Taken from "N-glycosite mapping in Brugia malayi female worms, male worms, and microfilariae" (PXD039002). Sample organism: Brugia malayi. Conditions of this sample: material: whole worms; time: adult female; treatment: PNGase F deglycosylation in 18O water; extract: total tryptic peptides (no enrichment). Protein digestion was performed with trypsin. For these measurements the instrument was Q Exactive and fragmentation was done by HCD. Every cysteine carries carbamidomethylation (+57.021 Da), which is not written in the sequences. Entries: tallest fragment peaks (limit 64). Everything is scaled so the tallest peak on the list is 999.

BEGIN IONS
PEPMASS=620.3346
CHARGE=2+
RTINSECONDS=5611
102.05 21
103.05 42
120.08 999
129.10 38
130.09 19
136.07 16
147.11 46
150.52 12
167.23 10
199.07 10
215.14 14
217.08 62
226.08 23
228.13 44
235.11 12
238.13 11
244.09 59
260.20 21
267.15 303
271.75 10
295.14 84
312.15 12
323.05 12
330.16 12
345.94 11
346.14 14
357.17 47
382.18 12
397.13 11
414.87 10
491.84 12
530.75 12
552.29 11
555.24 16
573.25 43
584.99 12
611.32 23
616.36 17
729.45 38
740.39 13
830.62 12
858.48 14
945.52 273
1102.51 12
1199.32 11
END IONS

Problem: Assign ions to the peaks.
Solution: 102.05 is E immonium | 120.08 is F immonium | 129.10 is y_1-H2O | 130.09 is y_1-NH3 | 147.11 is y_1 | 199.07 is int SE-H2O | 217.08 is int SE | 226.08 is int NE-H2O | 228.13 is int IN | 235.11 is int FS | 244.09 is int NE | 260.20 is y_2 | 267.15 is a_2 | 295.14 is b_2 | 312.15 is int SEI-H2O | 330.16 is int SEI | 357.17 is int EIN | 382.18 is b_3 | 611.32 is prec-H2O²⁺ | 616.36 is y_5 | 729.45 is y_6 | 858.48 is y_7 | 945.52 is y_8

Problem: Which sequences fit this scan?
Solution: FFSEINEILK
P(correct): 99%

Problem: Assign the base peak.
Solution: Peak at m/z 120.08, assigned F immonium: the immonium ion of phenylalanine.

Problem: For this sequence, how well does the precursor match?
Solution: Calculated m/z 620.3346 implies an error of 0.0 ppm.

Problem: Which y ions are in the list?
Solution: y1, y2, y5, y6, y7 and y8.

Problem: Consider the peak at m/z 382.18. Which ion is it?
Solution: The ion observed at m/z 382.18 is b_3. It represents the first 3 residues (FFS), charge 1+.